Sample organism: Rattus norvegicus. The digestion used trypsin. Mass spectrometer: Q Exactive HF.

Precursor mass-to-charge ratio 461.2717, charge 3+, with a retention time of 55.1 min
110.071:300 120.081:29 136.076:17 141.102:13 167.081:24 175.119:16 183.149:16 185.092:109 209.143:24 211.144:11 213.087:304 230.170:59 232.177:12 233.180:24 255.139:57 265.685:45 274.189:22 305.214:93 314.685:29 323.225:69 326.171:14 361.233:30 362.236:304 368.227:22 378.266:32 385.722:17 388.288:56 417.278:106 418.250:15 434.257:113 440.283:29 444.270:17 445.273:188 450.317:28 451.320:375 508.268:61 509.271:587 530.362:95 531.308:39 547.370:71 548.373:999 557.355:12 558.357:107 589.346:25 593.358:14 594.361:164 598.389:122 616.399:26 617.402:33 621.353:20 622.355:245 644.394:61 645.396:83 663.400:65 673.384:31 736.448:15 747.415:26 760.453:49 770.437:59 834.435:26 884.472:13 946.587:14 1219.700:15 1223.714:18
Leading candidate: (tmtpro)-GM(ox)LPDPK(tmtpro)
P(correct): 0.99
PTMs: a TMTpro tag on the N-terminus, oxidation on M2 and a TMTpro tag on K7
Elemental formula: C49[13C]14H106N10[15N]4O17S
Theoretical neutral mass: 1380.7932 Da
Precursor mass error: +0.0 ppm
Share of listed intensity explained: 67%
Cleavages seen: 6 of 6
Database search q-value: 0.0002
Neutral mass: 1380.793 Da
Fragment assignments: 183.149 [internal-LP-CO] | 185.092 [internal-PD-CO] | 211.144 [internal-LP] | 213.087 [internal-PD] | 305.214 [tag ion] | 326.171 [internal-LPD] | 362.236 [b1] | 445.273 [b2-CH4SO] | 451.320 [y1] | 509.271 [b2] | 530.362 [y2-H2O] | 548.373 [y2] | 558.357 [b3-CH4SO] | 594.361 [a3] | 622.355 [b3] | 663.400 [y3] | 760.453 [y4] | 770.437 [b5-CH4SO] | 834.435 [b5]